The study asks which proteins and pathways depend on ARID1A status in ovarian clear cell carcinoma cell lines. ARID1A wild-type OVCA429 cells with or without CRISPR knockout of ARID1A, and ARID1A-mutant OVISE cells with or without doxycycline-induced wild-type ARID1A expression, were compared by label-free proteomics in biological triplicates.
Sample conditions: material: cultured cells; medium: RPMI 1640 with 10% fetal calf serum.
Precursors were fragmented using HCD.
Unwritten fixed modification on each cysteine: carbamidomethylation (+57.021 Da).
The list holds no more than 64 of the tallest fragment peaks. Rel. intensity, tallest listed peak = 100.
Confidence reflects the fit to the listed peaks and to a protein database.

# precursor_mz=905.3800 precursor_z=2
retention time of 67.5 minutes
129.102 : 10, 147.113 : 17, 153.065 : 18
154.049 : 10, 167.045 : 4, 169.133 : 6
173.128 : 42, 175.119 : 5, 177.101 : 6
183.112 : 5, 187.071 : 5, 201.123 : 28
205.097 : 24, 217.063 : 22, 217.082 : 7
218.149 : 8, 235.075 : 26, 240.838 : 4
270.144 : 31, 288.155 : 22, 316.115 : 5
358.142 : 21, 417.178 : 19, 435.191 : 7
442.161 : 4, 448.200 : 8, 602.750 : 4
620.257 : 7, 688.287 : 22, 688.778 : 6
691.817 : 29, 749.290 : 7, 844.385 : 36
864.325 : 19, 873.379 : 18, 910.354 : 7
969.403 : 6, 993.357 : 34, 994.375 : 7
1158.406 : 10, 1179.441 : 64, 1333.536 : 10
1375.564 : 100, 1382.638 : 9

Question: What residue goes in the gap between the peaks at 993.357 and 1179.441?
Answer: The separation is 186.084, consistent with tryptophan (W) at residue mass 186.079.

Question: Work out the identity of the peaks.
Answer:
mz,ion
147.113,y1
218.149,y2
448.200,y4
620.257,y6
749.290,y7
864.325,y8
993.357,y9
1179.441,y10
1375.564,y12
688.287,y12++
201.123,b2
288.155,b3
435.191,b4
129.102,y1-H2O
183.112,b2-H2O
270.144,b3-H2O
417.178,b4-H2O
173.128,a2
873.379,p-CH4SO++
187.071,int. EG
217.063,int. SM(ox)-H2O
235.075,int. SM(ox)

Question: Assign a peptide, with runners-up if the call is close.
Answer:
  SISM(ox)PVWEDEGDDDAK	99%

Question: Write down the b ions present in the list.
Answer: b2, b3 and b4.